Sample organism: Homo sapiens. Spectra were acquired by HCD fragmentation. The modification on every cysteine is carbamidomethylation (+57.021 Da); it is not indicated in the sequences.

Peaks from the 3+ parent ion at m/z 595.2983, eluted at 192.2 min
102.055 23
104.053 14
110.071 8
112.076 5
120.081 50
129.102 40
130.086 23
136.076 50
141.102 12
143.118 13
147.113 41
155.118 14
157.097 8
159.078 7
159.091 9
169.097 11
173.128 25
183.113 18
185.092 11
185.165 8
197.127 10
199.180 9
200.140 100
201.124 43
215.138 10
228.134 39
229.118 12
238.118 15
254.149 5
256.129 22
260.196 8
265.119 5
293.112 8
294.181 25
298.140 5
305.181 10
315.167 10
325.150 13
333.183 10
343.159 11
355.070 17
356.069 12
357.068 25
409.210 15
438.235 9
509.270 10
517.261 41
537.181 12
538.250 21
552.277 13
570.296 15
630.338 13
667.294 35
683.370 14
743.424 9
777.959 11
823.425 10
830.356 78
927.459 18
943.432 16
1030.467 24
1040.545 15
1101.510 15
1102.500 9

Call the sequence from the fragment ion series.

The precursor at m/z 595.2983, charge 3+, has a neutral mass of 1782.873 Da.

y series read C-terminus first; origin at water plus a proton (19.018):
y1 147.113: +128.095 = K
y2 294.181: +147.068 = F
y3 409.210: +115.029 = D
y4 538.250: +129.040 = E
y5 667.294: +129.044 = E
y6 830.356: +163.062 = Y
y7 943.432: +113.076 = L/I
y8 1030.467: +87.035 = S
y9 1101.510: +71.043 = A
Intact peptide (MH+) less the final y ion: 682.37 = residues not identified by this step

b ions read from the N-terminal end; the starting point is a proton (1.007):
b2 228.134: +227.127 = possibly A + R, or L/I + N, or Q + V
b3 315.167: +87.033 = S
b? 683.370: +368.203 = residues not identified by this step

From these steps alone: [gap 227.127]S[gap 368.203]ASLYEEDFK. Leu and Ile weigh the same, so both are written L.

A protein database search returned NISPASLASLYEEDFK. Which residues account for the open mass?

NI weighs 227.127, for the gap of 227.127.
PASL weighs 368.206, for the gap of 368.203.
Peptide mass: 1782.868 Da (calculated).

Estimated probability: 99%
Marked peaks: 200.140 = a2, 830.356 = y6, 120.081 = immonium F, 136.076 = immonium Y, 201.124 = internal-IS, 147.113 = y1, 129.102 = y1-18, 228.134 = b2, 667.294 = y5, 173.128 = internal-IS-28, 294.181 = y2, 1030.467 = y8, 130.086 = y1-17, 102.055 = immonium E, 256.129 = internal-SPA, 538.250 = y4, 183.113 = internal-IS-18, 943.432 = y7, 238.118 = internal-SPA-18, 409.210 = y3, 1101.510 = y9, 683.370 = b7, 552.277 = b6-18, 141.102 = internal-PA-28, 537.181 = internal-YEED, 169.097 = internal-PA, 343.159 = internal-SPAS, 185.092 = internal-SP, 315.167 = b3, 823.425 = b9-18, 157.097 = internal-SP-28, 293.112 = internal-YE, 159.078 = internal-AS, 265.119 = internal-YE-28, 298.140 = b3-17